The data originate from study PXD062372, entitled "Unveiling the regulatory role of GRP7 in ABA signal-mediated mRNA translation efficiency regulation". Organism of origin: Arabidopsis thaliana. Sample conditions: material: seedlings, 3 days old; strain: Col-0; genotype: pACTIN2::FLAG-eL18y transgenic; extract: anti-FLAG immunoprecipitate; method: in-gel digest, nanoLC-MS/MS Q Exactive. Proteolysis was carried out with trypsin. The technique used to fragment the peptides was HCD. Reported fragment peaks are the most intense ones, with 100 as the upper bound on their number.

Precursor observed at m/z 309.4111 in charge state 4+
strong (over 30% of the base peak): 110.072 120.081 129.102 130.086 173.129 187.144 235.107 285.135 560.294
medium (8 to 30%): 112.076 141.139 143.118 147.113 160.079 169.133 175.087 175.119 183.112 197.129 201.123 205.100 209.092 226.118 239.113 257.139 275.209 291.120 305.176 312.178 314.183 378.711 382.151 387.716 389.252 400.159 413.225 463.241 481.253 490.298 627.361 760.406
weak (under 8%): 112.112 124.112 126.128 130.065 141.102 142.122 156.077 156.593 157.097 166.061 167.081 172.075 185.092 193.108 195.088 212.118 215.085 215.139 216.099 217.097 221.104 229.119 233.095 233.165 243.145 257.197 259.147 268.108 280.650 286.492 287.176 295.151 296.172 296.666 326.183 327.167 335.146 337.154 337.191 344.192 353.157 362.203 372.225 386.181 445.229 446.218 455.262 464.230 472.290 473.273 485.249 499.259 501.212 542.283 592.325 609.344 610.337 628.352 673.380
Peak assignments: y1 = 147.113, y2 = 275.209, y3 = 389.252, y4 = 490.298, y5 = 627.361, y5^2+ = 314.183, y6^2+ = 387.716, y7^2+ = 445.229, b2 = 233.095, y1-H2O = 129.102, y1-NH3 = 130.086, y2-H2O = 257.197, y3-NH3 = 372.225, y4-H2O = 472.290, y4-NH3 = 473.273, y5-H2O = 609.344, y5-NH3 = 610.337, y5-H2O^2+ = 305.176, y6-H2O^2+ = 378.711, b2-H2O = 215.085, a2 = 205.100, int(TNK-H2O) = 326.183, int(HTN-H2O) = 335.146, int(TNK) = 344.192, int(HTN) = 353.157, int(FHT) = 386.181, int(DFH) = 400.159, int(HTNK) = 481.253, int(DFHT) = 501.212, immonium H = 110.072, immonium F = 120.081
Plausible peptides:
- MTLDFHTNKK (0.99)
Chemical formula: C54H87N15O16S
Theoretical neutral mass: 1233.6176 Da
Error: -1.9 ppm
Matched intensity: 44%
Observed mass: 1233.615 Da
Order not shown by the fragments: M1-T2
Probable co-eluting peptide: APSIFTHR, 3+, precursor 310.17. Ions: y1 = 175.119, y2 = 312.178, y3 = 413.225, y4 = 560.294, y5 = 673.380, y6 = 760.406